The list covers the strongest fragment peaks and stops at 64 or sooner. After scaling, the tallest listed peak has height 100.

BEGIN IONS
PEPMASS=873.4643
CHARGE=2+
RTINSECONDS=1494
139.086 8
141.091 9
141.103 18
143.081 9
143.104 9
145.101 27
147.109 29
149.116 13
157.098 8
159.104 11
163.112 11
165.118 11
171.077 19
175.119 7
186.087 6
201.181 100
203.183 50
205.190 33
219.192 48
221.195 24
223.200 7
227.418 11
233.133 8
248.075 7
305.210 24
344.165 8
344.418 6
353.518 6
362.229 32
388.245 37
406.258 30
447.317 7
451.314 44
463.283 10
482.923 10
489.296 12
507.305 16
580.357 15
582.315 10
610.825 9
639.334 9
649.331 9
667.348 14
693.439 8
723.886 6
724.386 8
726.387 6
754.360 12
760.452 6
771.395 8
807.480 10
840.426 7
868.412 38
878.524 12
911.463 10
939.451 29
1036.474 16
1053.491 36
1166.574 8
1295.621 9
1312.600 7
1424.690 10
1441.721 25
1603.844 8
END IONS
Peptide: [iTRAQ8plex]-TTC[Carbamidomethyl]SNANLEK[iTRAQ8plex] - 0.99
Monoisotopic mass: 1744.9239 Da
Mass error: -5.6 ppm
Bonds covered: 9 of 9
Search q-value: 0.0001
Observed mass: 1744.914 Da
Stretches of unproven order: none
Labelled peaks:
m/z 305.210: cleaved tag
m/z 406.258: b1
m/z 451.314: y1
m/z 489.296: b2-H2O
m/z 507.305: b2
m/z 580.357: y2
m/z 639.334: a3
m/z 649.331: b3-H2O
m/z 667.348: b3
m/z 693.439: y3
m/z 754.360: b4
m/z 807.480: y4
m/z 868.412: b5
m/z 878.524: y5
m/z 939.451: b6
m/z 1036.474: b7-NH3
m/z 1053.491: b7
m/z 1166.574: b8
m/z 1295.621: b9

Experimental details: Sample origin: Capra hircus. The sample: strain: Anhui white goat; material: ovary; itraq mix: prepubertal and pubertal ovaries. Proteins were digested with trypsin. These spectra were measured on Q Exactive HF.